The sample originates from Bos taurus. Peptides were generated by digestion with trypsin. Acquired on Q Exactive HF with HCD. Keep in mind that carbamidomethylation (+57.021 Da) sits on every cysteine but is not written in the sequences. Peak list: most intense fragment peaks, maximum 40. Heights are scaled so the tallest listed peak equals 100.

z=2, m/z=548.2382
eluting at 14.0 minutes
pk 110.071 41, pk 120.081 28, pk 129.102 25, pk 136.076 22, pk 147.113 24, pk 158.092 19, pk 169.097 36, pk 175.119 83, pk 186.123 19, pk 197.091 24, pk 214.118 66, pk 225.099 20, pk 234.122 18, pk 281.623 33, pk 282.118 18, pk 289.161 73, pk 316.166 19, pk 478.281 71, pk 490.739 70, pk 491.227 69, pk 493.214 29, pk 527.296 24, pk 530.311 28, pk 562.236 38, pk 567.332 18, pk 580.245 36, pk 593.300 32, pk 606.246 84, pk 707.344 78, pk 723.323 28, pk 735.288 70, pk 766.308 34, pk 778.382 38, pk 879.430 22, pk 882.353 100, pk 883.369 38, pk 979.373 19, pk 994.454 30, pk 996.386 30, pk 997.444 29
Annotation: y7+ (882.353), y5+ (606.246), y1+ (175.119), y2+ (289.161), y6+ (735.288), b2+ (214.118), imm(F) (120.081), b2-NH3+ (197.091), a2+ (186.123), y8-NH3+ (979.373), y1-NH3+ (158.092)
Top candidate: VNFEDSDNR (99%)
Formula: C44H66N14O19; Cleavages seen: 5 of 8; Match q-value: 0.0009; Residues the ladder does not order: V1-N2, D5-D7